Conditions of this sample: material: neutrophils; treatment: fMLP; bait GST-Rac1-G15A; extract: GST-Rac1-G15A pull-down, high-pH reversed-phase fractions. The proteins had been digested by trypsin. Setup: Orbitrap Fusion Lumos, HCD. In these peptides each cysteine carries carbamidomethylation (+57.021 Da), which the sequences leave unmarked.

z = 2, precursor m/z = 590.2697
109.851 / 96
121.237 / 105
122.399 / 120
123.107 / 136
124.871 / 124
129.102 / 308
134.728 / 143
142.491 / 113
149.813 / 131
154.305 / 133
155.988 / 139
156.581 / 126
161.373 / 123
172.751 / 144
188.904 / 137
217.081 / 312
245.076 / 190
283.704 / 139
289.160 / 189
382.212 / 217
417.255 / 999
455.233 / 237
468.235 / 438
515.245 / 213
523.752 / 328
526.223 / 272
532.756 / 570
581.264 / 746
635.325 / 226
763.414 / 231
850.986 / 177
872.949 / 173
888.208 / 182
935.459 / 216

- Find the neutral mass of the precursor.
  A neutral mass of 1178.525 Da follows from (m/z − 1.00728) × 2.

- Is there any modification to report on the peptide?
  Modified: yes (dioxidation on W6).

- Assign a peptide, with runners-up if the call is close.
  DEGDKW(diox)RNK
ID confidence: 85%
Alternative assignments: something unlisted (prob. 15%)

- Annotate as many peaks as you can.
  y1-H2O 129.102
a2 217.081
b2 245.076
y5++ 382.212
y3 417.255
y7++ 468.235
y8-H2O++ 523.752
y8++ 532.756
precursor-H2O++ 581.264
y4 635.325
y5 763.414
y7 935.459